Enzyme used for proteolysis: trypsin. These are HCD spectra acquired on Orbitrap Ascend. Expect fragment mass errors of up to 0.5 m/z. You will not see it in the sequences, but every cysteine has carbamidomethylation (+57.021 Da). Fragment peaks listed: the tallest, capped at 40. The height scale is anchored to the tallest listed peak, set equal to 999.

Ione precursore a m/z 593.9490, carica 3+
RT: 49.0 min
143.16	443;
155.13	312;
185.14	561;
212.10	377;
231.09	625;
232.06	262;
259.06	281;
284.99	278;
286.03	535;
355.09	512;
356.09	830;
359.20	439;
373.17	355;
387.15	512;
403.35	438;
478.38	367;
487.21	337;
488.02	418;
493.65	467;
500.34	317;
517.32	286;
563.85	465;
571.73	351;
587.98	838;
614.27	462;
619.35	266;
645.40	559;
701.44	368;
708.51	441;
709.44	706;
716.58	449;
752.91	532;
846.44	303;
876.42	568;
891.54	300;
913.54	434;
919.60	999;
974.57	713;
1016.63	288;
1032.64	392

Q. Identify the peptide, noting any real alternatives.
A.
* QFNYTHICAGASAFGK[Label:13C(6)15N(2)] (prob. 0.99)

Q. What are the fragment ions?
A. 155.13 (y1 +K[Label:13C(6)15N(2)]); 212.10 (y2 +G); 359.20 (y3 +F); 517.32 (y5 +SA); 645.40 (y7 +GA); 716.58 (y8 +A); 876.42 (y9 +C); 563.85 (y11^2 +HI); 614.27 (y12^2 +T); 752.91 (y14^2 +NY); 259.06 (b2-NH3 or y5^2)

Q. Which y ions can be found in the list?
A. y1, y2, y3, y5, y7, y8, y9, y11, y12 and y14.

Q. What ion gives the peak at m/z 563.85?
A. The identity of the m/z 563.85 peak is y11^2: the last 11 residues (HICAGASAFGK), charge 2+.

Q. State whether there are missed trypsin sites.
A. None present.

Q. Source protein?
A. Electron transfer flavoprotein subunit alpha, mitochondrial (ETFA, P13804), residues 102 to 117.